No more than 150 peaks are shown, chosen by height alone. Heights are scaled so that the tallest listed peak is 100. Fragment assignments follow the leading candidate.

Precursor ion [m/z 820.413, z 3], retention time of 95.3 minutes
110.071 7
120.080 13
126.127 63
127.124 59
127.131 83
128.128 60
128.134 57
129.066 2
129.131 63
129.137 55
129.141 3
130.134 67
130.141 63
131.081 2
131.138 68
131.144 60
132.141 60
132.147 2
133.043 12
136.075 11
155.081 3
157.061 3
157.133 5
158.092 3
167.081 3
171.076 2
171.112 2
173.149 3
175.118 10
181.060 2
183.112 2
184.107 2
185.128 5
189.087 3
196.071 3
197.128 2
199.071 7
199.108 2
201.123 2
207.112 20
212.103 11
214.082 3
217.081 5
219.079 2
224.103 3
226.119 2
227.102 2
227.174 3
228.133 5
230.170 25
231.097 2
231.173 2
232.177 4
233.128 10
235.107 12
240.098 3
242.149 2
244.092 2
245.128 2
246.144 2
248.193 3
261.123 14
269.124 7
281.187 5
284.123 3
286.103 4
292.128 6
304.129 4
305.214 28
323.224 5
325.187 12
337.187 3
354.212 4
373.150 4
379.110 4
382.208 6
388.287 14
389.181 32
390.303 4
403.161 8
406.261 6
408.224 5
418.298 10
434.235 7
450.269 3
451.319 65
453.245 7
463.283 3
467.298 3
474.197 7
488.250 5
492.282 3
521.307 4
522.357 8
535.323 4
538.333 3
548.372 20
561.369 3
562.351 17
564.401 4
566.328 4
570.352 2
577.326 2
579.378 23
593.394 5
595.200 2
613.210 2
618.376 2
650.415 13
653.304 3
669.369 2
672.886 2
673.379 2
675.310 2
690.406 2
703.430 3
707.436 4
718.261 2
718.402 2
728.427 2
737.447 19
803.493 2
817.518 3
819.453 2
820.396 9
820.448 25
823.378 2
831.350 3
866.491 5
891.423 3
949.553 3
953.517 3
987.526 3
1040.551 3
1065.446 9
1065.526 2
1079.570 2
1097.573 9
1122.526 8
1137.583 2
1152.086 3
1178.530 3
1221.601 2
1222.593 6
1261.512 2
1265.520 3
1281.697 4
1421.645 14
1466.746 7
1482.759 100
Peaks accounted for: 120.08 (Imm-F) | 126.13 (tag reporter) | 127.12 (tag reporter) | 127.13 (tag reporter) | 128.13 (tag reporter) | 128.13 (tag reporter) | 129.13 (tag reporter) | 129.14 (tag reporter) | 129.14 (tag reporter) | 130.13 (tag reporter) | 130.14 (tag reporter) | 131.14 (tag reporter) | 131.14 (tag reporter) | 132.14 (tag reporter) | 132.15 (tag reporter) | 133.04 (Imm-C(cam)) | 207.11 (a2) | 226.12 (internal AGP) | 235.11 (b2) | 242.15 (internal AIG) | 269.12 (internal GPN) | 305.21 (intact tag) | 325.19 (internal PNL) | 379.11 (internal C(cam)SM) | 382.21 (internal GPNL) | 451.32 (y1) | 561.37 (y2-18) | 562.35 (y2-17) | 579.38 (y2) | 595.20 (b5-18) | 613.21 (b5) | 650.42 (y3) | 737.45 (y4) | 866.49 (y5) | 953.52 (y6) | 1040.55 (y7) | 1065.45 (b10) | 1079.57 (y8-18) | 1097.57 (y8) | 1178.53 (b11) | 1281.70 (y10)
Ranked matches:
- SFC(cam)SMAGPNLIAIGSSESAQK(tmtpro): 99%
Modifications: carbamidomethylation on C3 and a TMTpro tag on K21
Chemical formula: C98[13C]7H172N26[15N]2O35S2
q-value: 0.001
Protein match: N(G),N(G)-dimethylarginine dimethylaminohydrolase 1 (Ddah1, Q9CWS0)
Organism: Mus musculus
Measured neutral mass: 2458.217 Da

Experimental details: The sample was taken from Mus musculus. The sample: material: chondrocytes; extract: total protein (unenriched); fraction: 04. Cleaved with trypsin. Instrument | Orbitrap Fusion Lumos.